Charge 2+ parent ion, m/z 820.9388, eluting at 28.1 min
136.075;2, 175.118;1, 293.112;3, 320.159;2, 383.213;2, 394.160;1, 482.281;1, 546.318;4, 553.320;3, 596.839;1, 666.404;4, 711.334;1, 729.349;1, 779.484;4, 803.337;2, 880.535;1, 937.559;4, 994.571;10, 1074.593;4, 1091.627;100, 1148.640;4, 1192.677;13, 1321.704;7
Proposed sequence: GVYETPGGTILAVAHR
Conf.: 0.99
Mods: none; Monoisotopic mass: 1639.8682 Da; Share of listed intensity explained: 95%; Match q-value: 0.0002; Residues whose order the peaks leave open: G1-Y3, A14-H15
Peak labels:
136.075;2 imm. Y, 175.118;1 y1, 293.112;3 int. YE, 320.159;2 b3, 383.213;2 y3, 394.160;1 int. YET, 482.281;1 y4, 546.318;4 y11^2, 553.320;3 y5, 596.839;1 y12^2, 666.404;4 y6, 711.334;1 ?, 729.349;1 ?, 779.484;4 y7, 803.337;2 ?, 880.535;1 y8, 937.559;4 y9, 994.571;10 y10, 1074.593;4 y11-NH3, 1091.627;100 y11, 1148.640;4 ?, 1192.677;13 y12, 1321.704;7 y13

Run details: The biological material was derived from Polytomella sp. SAG 198.80. Conditions of this sample: strain: SAG 198.80; material: cells; medium: HBP medium with butyrate (1 gC/L); time: exponential growth phase. The peptides come from proteins digested with trypsin. Acquisition instrument: Q Exactive HF.